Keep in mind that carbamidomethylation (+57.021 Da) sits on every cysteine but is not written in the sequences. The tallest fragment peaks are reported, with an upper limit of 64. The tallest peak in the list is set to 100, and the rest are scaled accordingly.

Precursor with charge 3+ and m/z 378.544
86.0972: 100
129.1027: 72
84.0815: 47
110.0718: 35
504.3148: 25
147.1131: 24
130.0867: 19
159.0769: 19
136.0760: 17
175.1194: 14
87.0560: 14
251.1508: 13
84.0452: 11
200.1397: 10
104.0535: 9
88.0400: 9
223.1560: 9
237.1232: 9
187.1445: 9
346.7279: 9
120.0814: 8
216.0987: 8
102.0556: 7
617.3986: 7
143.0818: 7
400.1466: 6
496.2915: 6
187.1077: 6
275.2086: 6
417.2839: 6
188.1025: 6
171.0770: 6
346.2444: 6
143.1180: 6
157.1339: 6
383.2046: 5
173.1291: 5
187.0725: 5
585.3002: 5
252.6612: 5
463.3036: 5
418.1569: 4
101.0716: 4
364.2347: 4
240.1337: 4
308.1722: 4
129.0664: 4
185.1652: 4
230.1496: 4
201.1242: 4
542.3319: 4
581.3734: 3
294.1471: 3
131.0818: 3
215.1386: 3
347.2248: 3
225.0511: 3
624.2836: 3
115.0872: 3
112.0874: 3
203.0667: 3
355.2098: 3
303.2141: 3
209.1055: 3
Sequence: NTSDVISAAKK (prob. 0.99)
Formula: C47H84N14O18
Intensity explained: 54%
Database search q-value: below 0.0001
Protein match: Catenin alpha-1 (Ctnna1, P26231)
Position in protein: 738-748
Observed mass: 1132.610 Da
Order taken from the database: N1-T2, S3-D4
Ions assigned: {"84.0815": "imm(K-NH3)", "86.0972": "imm(L/I)", "87.0560": "a1", "88.0400": "imm(D)", "129.1027": "y1-H2O", "130.0867": "y1-NH3", "147.1131": "y1", "188.1025": "a2", "216.0987": "b2", "252.6612": "y5++", "275.2086": "y2", "346.2444": "y3", "400.1466": "b4-H2O", "417.2839": "y4", "418.1569": "b4", "504.3148": "y5", "617.3986": "y6"}

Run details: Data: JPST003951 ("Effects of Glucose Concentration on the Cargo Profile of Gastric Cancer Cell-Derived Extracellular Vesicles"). The sample originates from Mus musculus. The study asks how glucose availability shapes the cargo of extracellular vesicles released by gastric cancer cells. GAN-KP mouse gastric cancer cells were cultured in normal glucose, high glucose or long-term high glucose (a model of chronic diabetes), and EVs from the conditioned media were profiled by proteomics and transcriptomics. The sample: strain: GAN-KP gastric cancer cells; material: extracellular vesicles from conditioned medium. Cleaved with trypsin. The instrument used was Q Exactive.